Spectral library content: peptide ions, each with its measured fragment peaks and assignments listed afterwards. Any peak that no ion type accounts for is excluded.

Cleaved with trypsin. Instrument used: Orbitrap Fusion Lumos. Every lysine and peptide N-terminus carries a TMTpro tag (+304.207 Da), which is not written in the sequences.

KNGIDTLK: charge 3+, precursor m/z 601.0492
226.163 : 99 (y1²⁺)
305.214 : 490 (cleaved tag)
426.284 : 127 (b2²⁺)
451.320 : 1000 (y1)
454.793 : 138 (b3²⁺)
564.403 : 153 (y2)
595.049 : 199 (prec-H2O³⁺)
595.374 : 134 (prec-NH3³⁺)
619.372 : 242 (b6²⁺)
665.447 : 269 (y3)
675.915 : 129 (b7²⁺)
780.477 : 275 (y4)
1064.627 : 128 (y7)
Reliability: very high

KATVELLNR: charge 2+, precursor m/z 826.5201
175.119 : 190 (y1)
272.135 : 101 (y2-NH3)
289.162 : 92 (y2)
305.213 : 56 (cleaved tag)
402.246 : 72 (y3)
504.839 : 102 (b4²⁺)
515.329 : 485 (y4)
569.361 : 370 (b5²⁺)
625.901 : 443 (b6²⁺)
644.374 : 58 (y5)
682.443 : 271 (b7²⁺)
737.519 : 180 (b1)
739.462 : 196 (b8²⁺)
743.439 : 87 (y6)
808.551 : 86 (b2)
817.516 : 310 (prec-H2O²⁺)
818.008 : 1000 (prec-NH3²⁺)
844.488 : 119 (y7)
909.599 : 61 (b3)
915.522 : 361 (y8)
1008.673 : 58 (b4)
1137.710 : 266 (b5)
1250.802 : 81 (b6)
1363.882 : 118 (b7)
Reliability: very high